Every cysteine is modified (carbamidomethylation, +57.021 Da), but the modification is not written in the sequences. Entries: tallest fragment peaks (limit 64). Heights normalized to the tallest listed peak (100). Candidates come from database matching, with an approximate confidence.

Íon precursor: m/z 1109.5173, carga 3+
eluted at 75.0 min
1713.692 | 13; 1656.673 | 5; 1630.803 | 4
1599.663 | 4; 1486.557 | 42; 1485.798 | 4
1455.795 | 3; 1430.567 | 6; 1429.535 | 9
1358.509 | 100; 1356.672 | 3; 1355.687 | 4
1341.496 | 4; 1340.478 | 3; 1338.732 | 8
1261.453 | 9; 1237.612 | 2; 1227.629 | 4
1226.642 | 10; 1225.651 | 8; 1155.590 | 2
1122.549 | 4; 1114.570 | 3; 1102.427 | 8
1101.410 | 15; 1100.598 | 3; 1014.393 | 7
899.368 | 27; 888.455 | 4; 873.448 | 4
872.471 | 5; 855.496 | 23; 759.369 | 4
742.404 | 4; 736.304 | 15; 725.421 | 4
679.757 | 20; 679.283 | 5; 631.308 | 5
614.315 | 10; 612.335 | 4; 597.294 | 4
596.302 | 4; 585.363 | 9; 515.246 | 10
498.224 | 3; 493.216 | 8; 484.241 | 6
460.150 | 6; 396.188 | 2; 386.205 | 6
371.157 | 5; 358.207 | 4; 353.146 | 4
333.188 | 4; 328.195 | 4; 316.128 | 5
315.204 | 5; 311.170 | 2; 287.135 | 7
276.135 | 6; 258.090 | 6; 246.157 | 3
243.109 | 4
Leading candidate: TANVEVKIPDSALFQGGIGAPCSDYGGECSAR, 99%
PTMs: only the fixed ones; Calculated mass: 3325.5343 Da; Mass error: -1.3 ppm; Bonds covered: 24 of 31; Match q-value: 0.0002; Measured neutral mass: 3325.530 Da
Fragment assignments: 246.157 = y2 | 333.188 = y3 | 493.216 = y4 | 679.283 = y6 | 736.304 = y7 | 899.368 = y8 | 1014.393 = y9 | 1101.410 = y10 | 1261.453 = y11 | 1358.509 = y12 | 679.757 = y12 2+ | 1429.535 = y13 | 1486.557 = y14 | 1599.663 = y15 | 1656.673 = y16 | 1713.692 = y17 | 287.135 = b3 | 386.205 = b4 | 515.246 = b5 | 614.315 = b6 | 742.404 = b7 | 855.496 = b8 | 1225.651 = b12 | 1338.732 = b13 | 1485.798 = b14 | 1340.478 = y12-H2O | 1341.496 = y12-NH3 | 498.224 = b5-NH3 | 596.302 = b6-H2O | 597.294 = b6-NH3 | 358.207 = a4 | 243.109 = internal QGG | 258.090 = internal PC | 276.135 = internal FQ | 371.157 = internal PDSA | 460.150 = internal PCSD | 484.241 = internal PDSAL | 631.308 = internal PDSALF

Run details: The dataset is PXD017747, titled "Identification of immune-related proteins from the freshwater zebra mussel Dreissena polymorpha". Biological source: Dreissena polymorpha. Protein cleavage by trypsin. Which instrument? Q Exactive HF.